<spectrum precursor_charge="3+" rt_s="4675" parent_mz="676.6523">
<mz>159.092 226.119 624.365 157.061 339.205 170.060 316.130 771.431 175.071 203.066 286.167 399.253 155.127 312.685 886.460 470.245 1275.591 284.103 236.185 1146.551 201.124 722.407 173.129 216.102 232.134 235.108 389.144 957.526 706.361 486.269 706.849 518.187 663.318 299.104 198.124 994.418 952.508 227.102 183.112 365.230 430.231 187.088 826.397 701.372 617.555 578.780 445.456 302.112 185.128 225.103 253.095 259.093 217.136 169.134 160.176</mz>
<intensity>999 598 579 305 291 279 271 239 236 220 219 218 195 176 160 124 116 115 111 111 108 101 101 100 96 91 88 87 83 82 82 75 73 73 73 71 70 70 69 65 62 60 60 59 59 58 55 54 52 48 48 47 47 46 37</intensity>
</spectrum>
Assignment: SDWEVK[Label:13C(6)15N(2)]EEMDFPQLMK[Label:13C(6)15N(2)] (high, 99%)
Intensity explained: 69%; Bonds covered: 12 of 15; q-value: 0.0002; Taxon: Homo sapiens; Neutral mass: 2026.935 Da; Order taken from the database: S1-D2, E8-M9, P12-Q13
Fragment matches:
* 155.13 = y1
* 159.09 = Imm-W
* 175.07 = a2
* 198.12 = int(PQ-CO)
* 203.07 = b2
* 226.12 = int(PQ)
* 236.19 = int(VK[Label:13C(6)15N(2)])
* 259.09 = int(EE)
* 286.17 = y2
* 302.11 = int(DW)
* 312.69 = y5(2+)
* 316.13 = int(WE)
* 339.21 = int(PQL)
* 365.23 = int(EVK[Label:13C(6)15N(2)])
* 389.14 = b3
* 399.25 = y3
* 470.25 = int(PQLM)
* 486.27 = int(FPQL)
* 518.19 = b4
* 624.37 = y5
* 706.36 = y11(2+)
* 771.43 = y6
* 886.46 = y7
* 994.42 = b8-NH3
* 1146.55 = y9
* 1275.59 = y10

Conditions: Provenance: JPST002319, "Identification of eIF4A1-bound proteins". The sample derives from Homo sapiens. Sample details: strain: HEK293; material: cells; extract: streptavidin pulldown; silac mix: light naive cells vs heavy SBP-tagged eIF4A1-expressing cells. Protease: trypsin. The spectra were recorded on Q Exactive.